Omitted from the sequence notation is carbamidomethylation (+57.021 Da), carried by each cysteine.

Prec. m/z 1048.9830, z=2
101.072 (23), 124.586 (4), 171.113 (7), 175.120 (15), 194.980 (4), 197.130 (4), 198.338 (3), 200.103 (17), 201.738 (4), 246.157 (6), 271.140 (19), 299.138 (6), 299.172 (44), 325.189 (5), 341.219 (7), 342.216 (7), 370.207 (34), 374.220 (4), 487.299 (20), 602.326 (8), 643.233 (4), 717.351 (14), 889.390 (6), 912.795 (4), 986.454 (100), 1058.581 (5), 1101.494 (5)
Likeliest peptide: VAQAVGGGGGGGGADPGDDDLQAR, probability 99%
Modifications: none; Molecular formula: C83H133N29O35; Theoretical neutral mass: 2095.9519 Da; Precursor error: -0.2 ppm; Share of listed intensity explained: 87%; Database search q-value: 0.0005; From protein: SNF7 family protein (NCU00435, Q7RXS4); Residues: 198-221; Species: Neurospora crassa; Order not fixed by the main ion series: V1-A2, V5-A14, G17-D18
Peaks accounted for: 101.07 (Q immonium); 171.11 (b2); 175.12 (y1); 200.10 (internal AQ); 246.16 (y2); 271.14 (internal AQA); 299.17 (b3); 342.22 (a4); 370.21 (b4); 374.22 (y3); 487.30 (y4); 602.33 (y5); 717.35 (y6); 889.39 (y8); 986.45 (y9); 1101.49 (y10)

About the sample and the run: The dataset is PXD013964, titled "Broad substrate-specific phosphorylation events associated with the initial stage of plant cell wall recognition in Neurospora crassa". Biological source: Neurospora crassa. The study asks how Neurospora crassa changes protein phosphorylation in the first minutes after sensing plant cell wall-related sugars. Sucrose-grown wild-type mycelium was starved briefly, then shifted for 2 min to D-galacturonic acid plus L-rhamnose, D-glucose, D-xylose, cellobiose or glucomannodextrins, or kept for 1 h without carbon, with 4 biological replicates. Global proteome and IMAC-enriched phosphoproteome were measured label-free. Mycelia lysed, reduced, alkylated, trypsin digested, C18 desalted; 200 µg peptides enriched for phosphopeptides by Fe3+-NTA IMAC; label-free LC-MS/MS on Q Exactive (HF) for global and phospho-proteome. Sample details: strain: FGSC 2489; genotype: wild type; medium: Vogel's salts, pre-grown on 2% sucrose; treatment: D-xylose; dose: 2 mM; time: 2 minute. The protease used was trypsin.